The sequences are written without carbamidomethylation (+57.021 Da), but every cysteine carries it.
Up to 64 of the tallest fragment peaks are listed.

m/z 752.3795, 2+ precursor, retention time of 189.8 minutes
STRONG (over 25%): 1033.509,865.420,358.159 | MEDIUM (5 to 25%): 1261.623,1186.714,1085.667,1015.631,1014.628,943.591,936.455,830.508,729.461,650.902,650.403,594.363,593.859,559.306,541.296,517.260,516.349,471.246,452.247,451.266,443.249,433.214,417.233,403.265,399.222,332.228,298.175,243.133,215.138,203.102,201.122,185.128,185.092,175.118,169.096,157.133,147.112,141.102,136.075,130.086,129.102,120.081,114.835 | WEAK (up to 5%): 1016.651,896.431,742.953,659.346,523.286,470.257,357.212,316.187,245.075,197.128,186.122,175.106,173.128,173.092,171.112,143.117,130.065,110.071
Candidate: LEDLPAPAMDYLR [99%]
Mods: none | Calculated monoisotopic mass: 1502.7439 Da | Precursor mass error: +0.4 ppm | Share of listed intensity explained: 51% | Backbone bonds with an ion: 7 of 12 | Measured neutral mass: 1502.744 Da | Stretches of unproven order: L1-E2, P7-D10, Y11-L12
Assigned peaks: 175.118 y1, 451.266 y3, 865.420 y7, 433.214 y7++, 936.455 y8, 1033.509 y9, 517.260 y9++, 1261.623 y11, 243.133 b2, 358.159 b3, 471.246 b4, 215.138 a2, 443.249 a4, 141.102 internal PA-CO, 169.096 internal PA, 245.075 internal ED, 136.075 imm(Y)

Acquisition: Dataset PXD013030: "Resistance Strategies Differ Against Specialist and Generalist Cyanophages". Sample details: organism: Synechococcus; treatment: cyanophage infection. Protease: trypsin. The measurements used Q Exactive as the mass spectrometer and HCD for fragmentation.